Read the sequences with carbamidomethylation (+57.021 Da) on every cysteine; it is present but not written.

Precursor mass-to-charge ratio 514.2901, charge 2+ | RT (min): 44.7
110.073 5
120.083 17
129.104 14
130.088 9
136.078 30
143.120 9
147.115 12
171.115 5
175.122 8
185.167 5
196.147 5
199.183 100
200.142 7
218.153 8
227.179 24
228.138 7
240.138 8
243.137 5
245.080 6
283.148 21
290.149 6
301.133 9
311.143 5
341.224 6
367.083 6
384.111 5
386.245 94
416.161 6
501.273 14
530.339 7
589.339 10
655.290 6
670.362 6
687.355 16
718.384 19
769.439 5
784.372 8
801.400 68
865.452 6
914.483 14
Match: IINWDPAAK
Confidence: almost certain
Monoisotopic mass: 1026.5498 Da
Error: +15.4 ppm
Explained intensity: 68%
Cleavages seen: 7 of 8
Source protein: Valine--tRNA ligase (valS, A0A291C1F8)
Position in protein: 178-186
Organism: Brochothrix thermosphacta
Annotation: 129.104 is y1-H2O, 130.088 is y1-NH3, 147.115 is y1, 199.183 is a2, 200.142 is y2-H2O, 218.153 is y2, 227.179 is b2, 228.138 is int IN, 240.138 is int PAA, 301.133 is int NW, 341.224 is b3, 386.245 is y4, 416.161 is int NWD, 501.273 is y5, 687.355 is y6, 784.372 is y7-NH3, 801.400 is y7, 914.483 is y8

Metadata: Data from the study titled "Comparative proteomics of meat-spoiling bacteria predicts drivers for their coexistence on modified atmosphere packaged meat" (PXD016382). Sample details: material: bacterial cells; medium: meat simulation medium; time: exponential growth phase. The proteins were cleaved with trypsin. MS/MS on Q Exactive HF-X, fragmentation by HCD.